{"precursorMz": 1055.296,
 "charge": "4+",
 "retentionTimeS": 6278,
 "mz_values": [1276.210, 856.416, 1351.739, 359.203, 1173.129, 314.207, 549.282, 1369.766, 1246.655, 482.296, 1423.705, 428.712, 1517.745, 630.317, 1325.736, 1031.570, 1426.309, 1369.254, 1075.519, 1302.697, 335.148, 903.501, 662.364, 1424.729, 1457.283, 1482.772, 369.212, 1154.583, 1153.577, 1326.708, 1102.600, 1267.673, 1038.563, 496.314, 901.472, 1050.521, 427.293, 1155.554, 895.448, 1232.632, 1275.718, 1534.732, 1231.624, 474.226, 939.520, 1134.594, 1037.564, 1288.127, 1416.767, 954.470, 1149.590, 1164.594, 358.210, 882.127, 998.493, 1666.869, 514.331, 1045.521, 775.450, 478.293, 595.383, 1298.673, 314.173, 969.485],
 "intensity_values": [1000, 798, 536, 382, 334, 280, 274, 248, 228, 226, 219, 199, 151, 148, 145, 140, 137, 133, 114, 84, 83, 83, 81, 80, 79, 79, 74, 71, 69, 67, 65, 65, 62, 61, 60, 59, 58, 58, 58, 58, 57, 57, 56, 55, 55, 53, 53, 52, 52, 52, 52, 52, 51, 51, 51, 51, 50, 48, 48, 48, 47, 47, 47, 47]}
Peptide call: VDVFN(+0.98)ANSNLSSGPLPIFPLEQLVNKPVEELPEGVDPSR, less likely or VDVFNAN(+0.98)SNLSSGPLPIFPLEQLVNKPVEELPEGVDPSR, less likely or VDVFNANSN(+0.98)LSSGPLPIFPLEQLVNKPVEELPEGVDPSR, less likely
The doubt is over which residue is modified.
Protein match: Villin-1 (VIL1, P09327); Measured neutral mass: 4217.155 Da
Fragment ions for the leading candidate:
| m/z | ion |
|---|---|
| 314.173 | b3 |
| 358.210 | internal PIF |
| 359.203 | y3 |
| 428.712 | y8 2+ |
| 474.226 | y4 |
| 630.317 | y6 |
| 856.416 | y8 |
| 901.472 | y24 3+ |
| 939.520 | y17 2+ |
| 969.485 | y9 |
| 1075.519 | b10 |
| 1164.594 | y21-NH3 2+ |
| 1173.129 | y21 2+ |
| 1246.655 | y22 2+ |
| 1351.739 | y24 2+ |
| 1423.705 | y13 |
Apparently also in the isolation window: SILLSVPLLVVDNKQEIAEAQQLITIC(+57.02)R (3+, m/z 1055.26): b3 314.207, y2 335.148, b4 427.293, y4 549.282, y5 662.364, y6 775.450, y8 1031.570, y9 1102.600

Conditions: Species: Homo sapiens. Recorded for this sample: material: lung tissue; clinical group: lung adenocarcinoma tumor; method: nanoLC-MS/MS, Q Exactive Plus, data-dependent, label-free. For digestion, trypsin was used. Note that fragmentation was by HCD.